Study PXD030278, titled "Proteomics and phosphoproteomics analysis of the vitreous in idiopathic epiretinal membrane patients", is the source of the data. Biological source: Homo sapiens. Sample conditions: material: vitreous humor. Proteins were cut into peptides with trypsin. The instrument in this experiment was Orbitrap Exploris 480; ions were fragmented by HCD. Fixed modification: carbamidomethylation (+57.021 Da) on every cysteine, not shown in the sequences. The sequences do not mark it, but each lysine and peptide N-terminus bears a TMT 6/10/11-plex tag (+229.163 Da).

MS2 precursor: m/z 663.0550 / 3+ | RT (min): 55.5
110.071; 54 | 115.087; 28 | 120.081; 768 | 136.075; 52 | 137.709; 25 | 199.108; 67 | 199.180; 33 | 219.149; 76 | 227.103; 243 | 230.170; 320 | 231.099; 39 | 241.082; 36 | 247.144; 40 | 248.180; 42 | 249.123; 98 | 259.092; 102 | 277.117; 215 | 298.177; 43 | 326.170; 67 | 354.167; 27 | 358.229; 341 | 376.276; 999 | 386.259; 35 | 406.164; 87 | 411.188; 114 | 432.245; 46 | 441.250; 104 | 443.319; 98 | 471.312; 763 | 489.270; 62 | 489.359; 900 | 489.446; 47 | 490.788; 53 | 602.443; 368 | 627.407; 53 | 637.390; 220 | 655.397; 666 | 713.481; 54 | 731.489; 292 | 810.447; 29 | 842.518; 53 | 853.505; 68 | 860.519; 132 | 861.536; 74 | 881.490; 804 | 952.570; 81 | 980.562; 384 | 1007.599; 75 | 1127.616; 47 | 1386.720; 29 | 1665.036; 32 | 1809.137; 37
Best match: QIPSPEVFEELIK (confidence 0.99)
Molecular formula: C87[13C]8H153N17[15N]2O26
Calculated mass: 1986.1443 Da
Share of listed intensity explained: 90%
Backbone bonds with an ion: 10 of 12
Organism: Homo sapiens
Peak labels: 376.276 y1, 489.359 y2, 602.443 y3, 731.489 y4, 860.519 y5, 1007.599 y6, 358.229 b1, 471.312 b2, 655.397 b4, 881.490 b6, 980.562 b7, 1127.616 b8, 713.481 y4-18, 842.518 y5-18, 637.390 b4-18, 443.319 a2, 952.570 a7, 199.108 internal-PE-28, 219.149 internal-VF-28, 227.103 internal-PE, 231.099 internal-EE-28, 241.082 internal-EE-18, 247.144 internal-VF, 249.123 internal-FE-28, 259.092 internal-EE, 277.117 internal-FE, 298.177 internal-IPS, 326.170 internal-PEV, 406.164 internal-FEE, 411.188 internal-PSPE, 120.081 imm(F), 230.170 intact tag